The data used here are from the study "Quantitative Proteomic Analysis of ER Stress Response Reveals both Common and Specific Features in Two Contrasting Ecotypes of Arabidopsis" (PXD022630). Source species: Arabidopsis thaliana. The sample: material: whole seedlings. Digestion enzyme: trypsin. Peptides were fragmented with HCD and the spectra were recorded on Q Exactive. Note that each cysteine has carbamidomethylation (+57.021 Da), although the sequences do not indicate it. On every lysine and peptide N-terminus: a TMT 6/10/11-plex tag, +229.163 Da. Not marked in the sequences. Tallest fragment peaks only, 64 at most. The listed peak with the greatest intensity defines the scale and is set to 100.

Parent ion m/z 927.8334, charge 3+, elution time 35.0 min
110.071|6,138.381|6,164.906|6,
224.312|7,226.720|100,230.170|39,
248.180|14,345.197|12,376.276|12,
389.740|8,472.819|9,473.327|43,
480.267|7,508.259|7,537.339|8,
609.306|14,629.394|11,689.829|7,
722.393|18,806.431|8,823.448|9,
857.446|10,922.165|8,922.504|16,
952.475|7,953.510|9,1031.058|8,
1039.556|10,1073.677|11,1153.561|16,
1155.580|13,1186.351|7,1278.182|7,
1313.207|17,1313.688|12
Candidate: DYTLTESNIEEALENKPK
Confidence in the match: probable, 90%
Modified residues: only the fixed ones | Chemical formula: C114[13C]12H204N25[15N]3O41 | Precursor mass error: -9.7 ppm | Cleavages seen: 12 of 17 | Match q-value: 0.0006 | Observed mass: 2780.478 Da | Order taken from the database: S7-N8, I9-E11, A12-L13, N15-K16
Fragment annotation:
  230.17 whole tag
  345.20 b1
  376.28 y1
  472.82 y4^2+
  473.33 y2
  480.27 a2
  508.26 b2
  537.34 y5^2+
  609.31 b3
  629.39 y7^2+
  722.39 b4
  823.45 b5
  922.17 parent-NH3^3+
  922.50 parent-NH3^3+ M+1
  952.48 b6
  1073.68 y5
  1153.56 b8